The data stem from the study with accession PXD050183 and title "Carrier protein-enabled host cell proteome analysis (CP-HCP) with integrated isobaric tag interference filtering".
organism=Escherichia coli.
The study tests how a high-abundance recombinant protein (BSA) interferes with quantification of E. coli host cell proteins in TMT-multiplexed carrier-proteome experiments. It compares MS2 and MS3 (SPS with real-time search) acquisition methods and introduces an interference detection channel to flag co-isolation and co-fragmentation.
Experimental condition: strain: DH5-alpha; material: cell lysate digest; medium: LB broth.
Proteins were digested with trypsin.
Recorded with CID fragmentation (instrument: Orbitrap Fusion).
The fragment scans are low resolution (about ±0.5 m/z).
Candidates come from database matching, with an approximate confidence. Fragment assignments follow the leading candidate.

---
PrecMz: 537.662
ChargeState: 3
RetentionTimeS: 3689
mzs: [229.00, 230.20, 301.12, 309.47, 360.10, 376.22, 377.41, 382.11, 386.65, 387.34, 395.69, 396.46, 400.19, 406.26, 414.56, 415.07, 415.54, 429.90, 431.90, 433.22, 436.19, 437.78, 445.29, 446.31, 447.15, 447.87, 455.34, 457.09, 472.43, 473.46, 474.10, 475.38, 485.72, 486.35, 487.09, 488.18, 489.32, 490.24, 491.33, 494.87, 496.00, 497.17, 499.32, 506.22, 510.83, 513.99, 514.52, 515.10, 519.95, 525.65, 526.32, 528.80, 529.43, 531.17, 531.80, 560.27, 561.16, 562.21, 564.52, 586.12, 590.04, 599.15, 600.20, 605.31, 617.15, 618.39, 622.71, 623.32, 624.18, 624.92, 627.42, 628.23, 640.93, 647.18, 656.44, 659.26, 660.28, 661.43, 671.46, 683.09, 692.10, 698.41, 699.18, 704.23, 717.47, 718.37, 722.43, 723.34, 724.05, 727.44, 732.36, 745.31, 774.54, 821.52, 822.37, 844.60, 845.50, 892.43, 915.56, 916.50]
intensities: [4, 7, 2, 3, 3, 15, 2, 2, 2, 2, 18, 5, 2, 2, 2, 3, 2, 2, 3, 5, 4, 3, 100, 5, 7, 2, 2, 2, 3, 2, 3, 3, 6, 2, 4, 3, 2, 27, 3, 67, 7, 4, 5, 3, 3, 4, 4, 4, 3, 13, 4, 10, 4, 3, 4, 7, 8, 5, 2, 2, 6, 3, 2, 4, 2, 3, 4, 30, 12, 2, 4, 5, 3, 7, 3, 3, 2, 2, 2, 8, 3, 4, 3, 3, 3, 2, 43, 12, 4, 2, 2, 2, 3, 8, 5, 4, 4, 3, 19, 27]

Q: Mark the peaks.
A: 445.29: y7^2 | 494.87: y8^2 | 722.43: b7 | 623.32: b6 | 490.24: y3 | 395.69: y6^2 | 376.22: y1 | 624.18: b6 isotope | 723.34: b7 isotope | 683.09: y12-18^2 | 821.52: b8 | 433.22: y2 | 822.37: b8 isotope | 605.31: b6-18 | 229.00: b2 | 892.43: b9 | 491.33: y3 isotope | 377.41: y1 isotope

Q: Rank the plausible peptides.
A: {"LDAPLIVVATQGGK[+229.1629]": "very high"}

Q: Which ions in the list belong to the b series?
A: b2, b6, b7, b8 and b9.

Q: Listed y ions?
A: y1, y2, y3, y6, y7 and y8.